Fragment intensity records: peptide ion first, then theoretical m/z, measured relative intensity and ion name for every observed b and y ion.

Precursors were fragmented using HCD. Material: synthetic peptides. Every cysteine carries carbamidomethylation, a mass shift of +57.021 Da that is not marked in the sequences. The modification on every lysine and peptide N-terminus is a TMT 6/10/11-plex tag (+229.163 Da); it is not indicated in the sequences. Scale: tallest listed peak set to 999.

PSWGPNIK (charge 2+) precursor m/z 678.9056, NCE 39
327.223[30] [b1]
376.276[999] [y1]
414.255[749] [b2]
489.360[310] [y2]
600.334[460] [b3]
657.356[450] [b4]
700.456[719] [y4]
757.477[779] [y5]
868.451[210] [b6]
943.556[180] [y6]
981.536[110] [b7]
1030.588[100] [y7]

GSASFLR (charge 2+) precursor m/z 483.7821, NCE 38
175.119[999] [y1]
287.192[50] [b1]
288.203[70] [y2]
374.224[50] [b2]
445.261[130] [b3]
522.303[30] [y4]
532.293[579] [b4]
593.341[40] [y5]
679.361[669] [b5]
680.373[240] [y6]
792.445[150] [b6]

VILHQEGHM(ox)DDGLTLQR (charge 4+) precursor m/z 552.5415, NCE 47
175.119[392] [y1]
303.178[196] [y2]
329.239[764] [b1]
346.736[137] [b4^2]
410.766[157] [b5^2]
416.262[215] [y3]
442.323[999] [b2]
475.287[98] [b6^2]
503.798[137] [b7^2]
517.309[392] [y4]
555.407[803] [b3]
572.327[59] [b8^2]
630.393[59] [y5]
687.415[274] [y6]
692.466[157] [b4]
802.442[78] [y7]
820.524[39] [b5]
917.469[59] [y8]
949.567[20] [b6]
1006.588[39] [b7]

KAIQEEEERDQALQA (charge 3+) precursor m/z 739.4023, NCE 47
218.114[120] [y2]
294.218[919] [b1^2]
329.736[999] [b2^2]
331.198[10] [y3]
386.278[539] [b3^2]
450.308[569] [b4^2]
514.829[509] [b5^2]
579.350[509] [b6^2]
587.428[440] [b1]
643.871[320] [b7^2]
658.465[240] [b2]
708.393[170] [b8^2]
771.549[90] [b3]
786.443[20] [b9^2]
801.421[80] [y7]
843.957[100] [b10^2]
899.608[60] [b4]
907.986[40] [b11^2]
930.464[60] [y8]
1028.651[30] [b5]
1059.506[40] [y9]
1157.693[30] [b6]
1188.549[30] [y10]
1286.736[20] [b7]
1317.592[30] [y11]

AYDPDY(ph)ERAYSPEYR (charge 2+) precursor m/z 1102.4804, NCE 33
175.119[70] [y1]
301.207[100] [b1]
338.182[210] [y2]
464.271[70] [b2]
564.278[70] [y4]
579.298[999] [b3]
651.310[40] [y5]
707.295[50] [y10^2]
791.377[140] [b5]
813.335[420] [y12^2]
814.373[30] [y6]
870.849[20] [y13^2]
885.410[50] [y7]
933.893[10] [b13^2]
952.380[30] [y14^2]
1015.425[30] [b14^2]
1034.407[10] [b6]
1041.511[30] [y8]
1163.450[20] [b7]
1413.583[70] [y10]
1625.663[210] [y12]
1866.778[20] [b13]

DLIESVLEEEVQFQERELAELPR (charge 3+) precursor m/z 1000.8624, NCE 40
175.119[360] [y1]
272.172[420] [y2]
345.197[999] [b1]
385.256[440] [y3]
458.281[689] [b2]
492.285[110] [y8^2]
514.298[60] [y4]
571.365[390] [b3]
585.336[110] [y5]
694.370[60] [y11^2]
698.420[170] [y6]
700.408[500] [b4]
787.440[539] [b5]
807.934[140] [y13^2]
827.462[150] [y7]
886.508[420] [b6]
936.976[100] [y15^2]
999.592[240] [b7]
1128.635[150] [b8]
1151.090[70] [y19^2]
1152.084[170] [b17^2]
1208.626[70] [b18^2]
1215.611[70] [y20^2]
1257.678[80] [b9]
1308.666[80] [b20^2]
1328.695[90] [y22^2]
1386.720[100] [b10]
1387.733[70] [y11]